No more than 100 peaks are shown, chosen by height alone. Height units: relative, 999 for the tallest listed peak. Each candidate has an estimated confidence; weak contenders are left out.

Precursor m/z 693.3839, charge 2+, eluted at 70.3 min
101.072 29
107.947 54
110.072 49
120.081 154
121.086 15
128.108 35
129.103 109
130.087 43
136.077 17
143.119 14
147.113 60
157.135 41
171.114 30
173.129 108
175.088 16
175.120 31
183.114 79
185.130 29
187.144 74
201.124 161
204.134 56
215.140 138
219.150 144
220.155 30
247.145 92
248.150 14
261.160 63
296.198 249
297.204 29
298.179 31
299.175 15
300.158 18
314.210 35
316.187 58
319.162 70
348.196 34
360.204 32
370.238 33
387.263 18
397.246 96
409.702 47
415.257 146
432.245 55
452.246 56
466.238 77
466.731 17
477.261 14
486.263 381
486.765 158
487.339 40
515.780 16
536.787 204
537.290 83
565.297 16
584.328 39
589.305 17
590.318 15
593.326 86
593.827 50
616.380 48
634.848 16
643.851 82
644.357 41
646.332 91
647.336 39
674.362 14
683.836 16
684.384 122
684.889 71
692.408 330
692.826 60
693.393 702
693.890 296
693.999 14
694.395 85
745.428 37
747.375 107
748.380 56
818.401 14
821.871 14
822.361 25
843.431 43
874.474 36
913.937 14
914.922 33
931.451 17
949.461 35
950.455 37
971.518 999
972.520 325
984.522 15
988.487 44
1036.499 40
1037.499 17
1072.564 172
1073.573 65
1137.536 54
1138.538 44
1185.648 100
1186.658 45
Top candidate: VTLTPEEEARLK
Conf.: very high, 99%
Modifications: none; Formula: C60H104N16O21; Cleavages seen: 9 of 11; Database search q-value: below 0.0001; Source protein: L-lactate dehydrogenase A chain (Ldha, P06151); Protein positions: 306-317; Species: Mus musculus; Precursor neutral mass: 1384.753 Da
Interpreted peaks: y(1)-H2O+ (129.103), y(1)-NH3+ (130.087), y(1)+ (147.113), a(2)+ (173.129), b(2)-H2O+ (183.114), internal TL-CO (187.144), b(2)+ (201.124), internal TL (215.140), b(3)-H2O+ (296.198), b(3)-H2O+ M+1 (297.204), internal TLT-H2O (298.179), b(3)+ (314.210), internal TLT (316.187), a(4)+ (387.263), b(4)-H2O+ (397.246), b(4)+ (415.257), y(8)-H2O++ (477.261), y(8)++ (486.263), y(8)++ M+1 (486.765), y(4)+ (487.339), y(9)++ (536.787), y(9)++ M+1 (537.290), y(10)-H2O++ (584.328), y(10)++ (593.326), y(10)++ M+1 (593.827), y(5)+ (616.380), y(11)-H2O++ (634.848), y(11)++ (643.851), y(11)++ M+1 (644.357), precursor-H2O++ (684.384), precursor-H2O++ M+1 (684.889), precursor++ (693.393), precursor++ M+1 (693.890), precursor++ M+2 (694.395), y(6)+ (745.428), y(7)+ (874.474), y(8)+ (971.518), y(8)+ M+1 (972.520), y(9)+ (1072.564), y(9)+ M+1 (1073.573), y(10)+ (1185.648), y(10)+ M+1 (1186.658)

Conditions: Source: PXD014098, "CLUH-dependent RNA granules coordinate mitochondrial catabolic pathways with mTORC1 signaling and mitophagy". Sample species: Mus musculus. Protease for the digest: trypsin. Data were collected with HCD fragmentation on Q Exactive.